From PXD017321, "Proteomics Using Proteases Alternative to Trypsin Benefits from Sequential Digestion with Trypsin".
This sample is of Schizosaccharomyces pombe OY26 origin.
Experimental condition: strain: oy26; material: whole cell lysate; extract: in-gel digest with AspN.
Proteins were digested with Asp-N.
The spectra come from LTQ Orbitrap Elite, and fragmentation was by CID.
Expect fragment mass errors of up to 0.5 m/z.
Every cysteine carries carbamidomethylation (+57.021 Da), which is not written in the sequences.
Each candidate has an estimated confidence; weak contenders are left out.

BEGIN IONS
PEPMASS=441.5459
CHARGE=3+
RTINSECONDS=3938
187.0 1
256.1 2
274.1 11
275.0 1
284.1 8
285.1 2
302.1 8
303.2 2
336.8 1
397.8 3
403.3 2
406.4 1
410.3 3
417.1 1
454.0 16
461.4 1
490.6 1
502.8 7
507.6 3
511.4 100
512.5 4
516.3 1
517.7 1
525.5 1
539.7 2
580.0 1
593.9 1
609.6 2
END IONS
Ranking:
* DWDSFRNVQR, probability 99%
Modifications: none
Chemical formula: C57H83N19O18
Calculated mass: 1321.6163 Da
Intensity explained: 79%
Source protein: Protein transport protein sec24 (sec24, Q9UUI5)
Residues: 292-301
Protein's organism: Schizosaccharomyces pombe
Ion assignments: {"a2 or y6+++": 274.1, "b2-H2O": 284.1, "b2": 302.1, "y9+++": 403.3, "y6++": 410.3, "y7++": 454.0, "y8++": 511.4}